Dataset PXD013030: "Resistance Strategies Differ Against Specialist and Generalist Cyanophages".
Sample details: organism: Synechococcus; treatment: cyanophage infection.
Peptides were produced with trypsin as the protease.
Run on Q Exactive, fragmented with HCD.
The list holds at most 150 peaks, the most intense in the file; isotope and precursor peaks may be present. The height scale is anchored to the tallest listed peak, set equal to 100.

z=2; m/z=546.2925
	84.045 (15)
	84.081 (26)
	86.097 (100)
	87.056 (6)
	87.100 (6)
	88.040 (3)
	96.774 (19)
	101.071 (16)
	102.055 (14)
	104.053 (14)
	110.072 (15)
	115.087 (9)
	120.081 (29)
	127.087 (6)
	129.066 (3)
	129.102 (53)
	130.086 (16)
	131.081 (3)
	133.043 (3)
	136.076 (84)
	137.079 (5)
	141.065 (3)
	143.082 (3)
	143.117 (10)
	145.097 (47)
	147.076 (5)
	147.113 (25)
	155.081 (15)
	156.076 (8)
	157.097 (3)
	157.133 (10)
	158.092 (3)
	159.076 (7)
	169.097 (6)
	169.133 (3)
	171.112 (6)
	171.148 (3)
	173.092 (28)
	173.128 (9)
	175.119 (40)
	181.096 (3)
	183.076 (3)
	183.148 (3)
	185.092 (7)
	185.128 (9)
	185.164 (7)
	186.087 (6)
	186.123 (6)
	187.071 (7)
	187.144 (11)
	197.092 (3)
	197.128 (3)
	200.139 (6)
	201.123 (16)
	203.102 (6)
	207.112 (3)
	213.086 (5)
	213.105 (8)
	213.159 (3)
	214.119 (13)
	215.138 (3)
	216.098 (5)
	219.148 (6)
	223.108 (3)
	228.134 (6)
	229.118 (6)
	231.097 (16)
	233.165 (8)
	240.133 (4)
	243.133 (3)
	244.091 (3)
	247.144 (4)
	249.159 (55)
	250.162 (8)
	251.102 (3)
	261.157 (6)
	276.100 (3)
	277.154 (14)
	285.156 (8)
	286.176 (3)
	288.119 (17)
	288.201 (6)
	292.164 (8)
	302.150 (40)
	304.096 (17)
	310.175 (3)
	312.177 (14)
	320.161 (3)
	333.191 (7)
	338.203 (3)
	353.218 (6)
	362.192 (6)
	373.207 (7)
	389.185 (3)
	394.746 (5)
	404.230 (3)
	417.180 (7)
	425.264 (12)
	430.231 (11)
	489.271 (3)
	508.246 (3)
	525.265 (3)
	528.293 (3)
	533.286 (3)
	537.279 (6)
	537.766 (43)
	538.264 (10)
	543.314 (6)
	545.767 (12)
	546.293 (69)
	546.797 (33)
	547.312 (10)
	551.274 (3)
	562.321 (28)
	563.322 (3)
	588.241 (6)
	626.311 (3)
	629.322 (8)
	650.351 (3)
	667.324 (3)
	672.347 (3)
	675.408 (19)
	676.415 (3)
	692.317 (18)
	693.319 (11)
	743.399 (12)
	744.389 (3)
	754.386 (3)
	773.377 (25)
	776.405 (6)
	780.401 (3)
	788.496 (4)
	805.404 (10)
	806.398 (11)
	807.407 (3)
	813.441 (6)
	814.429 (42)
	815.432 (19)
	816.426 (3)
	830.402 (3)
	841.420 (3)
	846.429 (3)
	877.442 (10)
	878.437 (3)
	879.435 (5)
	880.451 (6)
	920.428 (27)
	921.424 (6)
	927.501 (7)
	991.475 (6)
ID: N[Deamidated]GMLLHIHR, probability 70%
Interpreted peaks: [(86.10, "immonium L/I"), (87.10, "immonium L/I isotope"), (88.04, "a1"), (104.05, "immonium M"), (110.07, "immonium H"), (158.09, "y1-NH3"), (175.12, "y1"), (276.10, "a3"), (302.15, "int(GML)"), (304.10, "b3"), (312.18, "y2"), (338.20, "y5++"), (389.19, "a4"), (394.75, "y6++"), (417.18, "b4"), (425.26, "y3"), (537.28, "prec-H2O++"), (546.29, "prec++"), (546.80, "prec++ isotope"), (562.32, "y4"), (563.32, "y4 isotope"), (667.32, "b6"), (675.41, "y5"), (676.42, "y5 isotope"), (780.40, "b7"), (788.50, "y6")]